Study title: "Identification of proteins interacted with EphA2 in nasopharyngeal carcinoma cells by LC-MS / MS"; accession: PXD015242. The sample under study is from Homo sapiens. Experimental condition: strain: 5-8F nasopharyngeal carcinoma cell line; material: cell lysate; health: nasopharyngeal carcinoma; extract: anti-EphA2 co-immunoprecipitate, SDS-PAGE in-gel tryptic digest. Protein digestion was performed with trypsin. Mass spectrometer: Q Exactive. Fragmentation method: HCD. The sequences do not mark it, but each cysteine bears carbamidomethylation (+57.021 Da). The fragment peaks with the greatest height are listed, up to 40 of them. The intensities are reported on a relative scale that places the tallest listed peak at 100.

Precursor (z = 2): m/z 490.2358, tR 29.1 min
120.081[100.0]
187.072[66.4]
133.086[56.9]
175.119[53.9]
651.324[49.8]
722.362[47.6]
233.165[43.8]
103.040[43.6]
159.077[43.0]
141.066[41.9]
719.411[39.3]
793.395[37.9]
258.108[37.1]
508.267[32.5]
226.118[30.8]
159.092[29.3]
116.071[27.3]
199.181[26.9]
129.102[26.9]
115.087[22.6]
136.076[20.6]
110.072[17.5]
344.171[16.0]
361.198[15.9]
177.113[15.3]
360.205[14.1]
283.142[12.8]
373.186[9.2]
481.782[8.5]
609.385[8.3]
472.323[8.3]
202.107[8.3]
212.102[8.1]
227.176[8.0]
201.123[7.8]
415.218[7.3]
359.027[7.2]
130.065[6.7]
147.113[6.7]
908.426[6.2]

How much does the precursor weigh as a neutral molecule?
Evaluating 2 × (m/z − 1.00728) gives 978.457 Da.

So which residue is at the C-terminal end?
Arginine, symbol R.

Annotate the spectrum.
mz,ion
175.12,y1 +R
361.20,y2 +W
508.27,y3 +F
651.32,y4 +E(me)
722.36,y5 +A
793.40,y6 +A
908.43,y7 +D
187.07,b2 +AD
258.11,b3 +A
344.17,y2-NH3
159.08,a2
120.08,immonium F
159.09,immonium W

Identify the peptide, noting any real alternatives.
ADAAE(me)FWR
P(correct): 90%
Other contenders: -

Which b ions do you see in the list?
b2 and b3.

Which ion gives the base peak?
It is immonium F at m/z 120.081: the immonium ion of phenylalanine.

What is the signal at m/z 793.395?
m/z: 793.395 | Ion: y6 | Description: the last 6 residues (AAEFWR), charge 1+

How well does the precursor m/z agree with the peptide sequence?
Theoretical m/z 490.2352; mass error +1.1 ppm.